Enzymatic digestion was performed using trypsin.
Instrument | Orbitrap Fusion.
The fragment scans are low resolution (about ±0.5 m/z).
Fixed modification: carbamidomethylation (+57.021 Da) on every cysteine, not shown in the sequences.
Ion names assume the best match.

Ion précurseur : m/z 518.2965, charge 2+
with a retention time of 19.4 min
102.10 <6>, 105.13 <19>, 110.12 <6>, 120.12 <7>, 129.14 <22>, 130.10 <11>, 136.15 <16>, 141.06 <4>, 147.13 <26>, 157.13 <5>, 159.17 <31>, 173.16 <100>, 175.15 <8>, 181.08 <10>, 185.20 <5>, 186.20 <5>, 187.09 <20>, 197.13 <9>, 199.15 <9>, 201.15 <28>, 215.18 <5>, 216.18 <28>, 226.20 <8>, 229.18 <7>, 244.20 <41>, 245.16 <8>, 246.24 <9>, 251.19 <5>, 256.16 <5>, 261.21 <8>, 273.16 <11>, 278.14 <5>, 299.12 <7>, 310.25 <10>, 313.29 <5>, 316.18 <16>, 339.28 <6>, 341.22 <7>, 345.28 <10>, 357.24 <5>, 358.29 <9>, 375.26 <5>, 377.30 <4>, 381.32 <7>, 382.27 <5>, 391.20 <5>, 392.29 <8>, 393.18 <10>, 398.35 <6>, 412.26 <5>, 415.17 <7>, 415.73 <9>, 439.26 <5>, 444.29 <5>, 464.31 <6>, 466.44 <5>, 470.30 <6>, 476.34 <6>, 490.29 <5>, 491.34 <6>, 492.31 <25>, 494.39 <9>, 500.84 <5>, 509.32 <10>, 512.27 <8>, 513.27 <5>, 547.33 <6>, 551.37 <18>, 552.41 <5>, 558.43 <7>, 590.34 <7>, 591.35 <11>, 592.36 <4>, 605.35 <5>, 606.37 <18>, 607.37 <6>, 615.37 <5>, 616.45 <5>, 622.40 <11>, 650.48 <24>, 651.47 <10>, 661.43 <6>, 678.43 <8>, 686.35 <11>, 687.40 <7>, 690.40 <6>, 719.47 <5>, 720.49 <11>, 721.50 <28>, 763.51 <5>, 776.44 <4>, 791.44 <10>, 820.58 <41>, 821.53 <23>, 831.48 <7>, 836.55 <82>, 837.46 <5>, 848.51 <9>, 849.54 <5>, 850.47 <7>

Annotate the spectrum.
147.13 y1; 310.25 y2; 381.32 y3; 494.39 y4; 551.37 y5; 650.48 y6; 763.51 y7; 820.58 y8; 216.18 b2; 273.16 b3; 129.14 y1-18; 476.34 y4-18; 199.15 b2-17; 256.16 b3-17; 358.29 a4; 509.32 p-18^2; 136.15 immonium Y; 552.41 y5 iso1; 651.47 y6 iso1; 821.53 y8 iso1

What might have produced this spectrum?
SQGIVGIAYK
Estimated probability: 99%